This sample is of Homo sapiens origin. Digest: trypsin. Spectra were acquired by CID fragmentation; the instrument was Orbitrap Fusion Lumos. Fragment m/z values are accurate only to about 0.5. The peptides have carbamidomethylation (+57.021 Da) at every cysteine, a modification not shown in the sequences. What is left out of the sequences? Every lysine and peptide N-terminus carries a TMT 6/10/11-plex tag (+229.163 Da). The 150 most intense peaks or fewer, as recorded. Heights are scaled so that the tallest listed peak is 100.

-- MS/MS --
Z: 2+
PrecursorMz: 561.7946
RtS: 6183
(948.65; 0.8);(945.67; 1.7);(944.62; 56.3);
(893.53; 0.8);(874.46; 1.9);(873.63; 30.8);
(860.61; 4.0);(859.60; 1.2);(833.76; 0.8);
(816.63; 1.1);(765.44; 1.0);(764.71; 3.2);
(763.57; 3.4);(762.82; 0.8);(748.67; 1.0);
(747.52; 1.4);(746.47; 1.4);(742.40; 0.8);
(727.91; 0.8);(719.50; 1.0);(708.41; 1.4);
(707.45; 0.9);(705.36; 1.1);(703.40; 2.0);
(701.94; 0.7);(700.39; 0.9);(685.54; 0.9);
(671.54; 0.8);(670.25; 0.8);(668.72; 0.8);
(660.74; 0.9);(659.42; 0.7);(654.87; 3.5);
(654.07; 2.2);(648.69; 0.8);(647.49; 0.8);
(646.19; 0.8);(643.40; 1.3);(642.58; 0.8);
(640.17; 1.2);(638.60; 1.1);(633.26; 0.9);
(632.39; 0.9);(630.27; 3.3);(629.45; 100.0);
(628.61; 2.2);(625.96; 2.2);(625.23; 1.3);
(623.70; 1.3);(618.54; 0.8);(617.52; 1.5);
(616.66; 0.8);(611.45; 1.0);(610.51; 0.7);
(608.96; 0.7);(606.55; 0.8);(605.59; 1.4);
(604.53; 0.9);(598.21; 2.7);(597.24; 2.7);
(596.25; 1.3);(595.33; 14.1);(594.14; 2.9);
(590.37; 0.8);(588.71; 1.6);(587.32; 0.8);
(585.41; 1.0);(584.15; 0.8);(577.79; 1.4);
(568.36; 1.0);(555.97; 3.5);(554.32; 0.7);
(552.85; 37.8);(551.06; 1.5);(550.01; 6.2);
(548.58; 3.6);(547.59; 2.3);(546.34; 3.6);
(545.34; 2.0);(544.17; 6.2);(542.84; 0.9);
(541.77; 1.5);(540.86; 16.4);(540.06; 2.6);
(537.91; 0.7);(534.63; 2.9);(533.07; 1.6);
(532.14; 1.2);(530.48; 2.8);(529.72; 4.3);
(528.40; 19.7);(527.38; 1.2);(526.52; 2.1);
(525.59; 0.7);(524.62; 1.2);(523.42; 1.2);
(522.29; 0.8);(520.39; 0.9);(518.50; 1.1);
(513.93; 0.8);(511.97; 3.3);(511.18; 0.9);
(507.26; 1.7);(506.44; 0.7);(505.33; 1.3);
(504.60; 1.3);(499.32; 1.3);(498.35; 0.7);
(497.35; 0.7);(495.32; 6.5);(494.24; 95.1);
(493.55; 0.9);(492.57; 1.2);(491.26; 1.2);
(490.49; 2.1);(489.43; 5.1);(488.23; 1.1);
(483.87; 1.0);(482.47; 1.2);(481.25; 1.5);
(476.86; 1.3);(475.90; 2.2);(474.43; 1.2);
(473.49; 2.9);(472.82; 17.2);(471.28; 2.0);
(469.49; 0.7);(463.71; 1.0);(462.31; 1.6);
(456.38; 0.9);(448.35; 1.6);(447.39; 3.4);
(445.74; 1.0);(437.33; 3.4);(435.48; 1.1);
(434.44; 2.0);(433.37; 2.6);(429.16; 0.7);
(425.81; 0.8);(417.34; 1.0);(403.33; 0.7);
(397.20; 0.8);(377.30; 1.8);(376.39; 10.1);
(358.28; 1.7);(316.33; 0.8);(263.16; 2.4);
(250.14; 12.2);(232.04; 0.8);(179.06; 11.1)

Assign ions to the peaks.
y(1) 179.06
y(2) 250.14
y(4) 494.24
y(5) 595.33
b(3) 528.40
b(4) 629.45
b(6) 873.63
b(7) 944.62
parent-18^2 552.85
y(4) isotope 495.32
y(5) isotope 596.25
b(4) isotope 630.27
b(6) isotope 874.46
b(7) isotope 945.67

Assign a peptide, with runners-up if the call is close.
- QGLTPFAC (confidence 99%)

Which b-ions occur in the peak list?
b3, b4, b6 and b7.

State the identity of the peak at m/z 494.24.
At m/z 494.24 the ion is y(4), which denotes the last 4 residues (PFAC), charge 1+.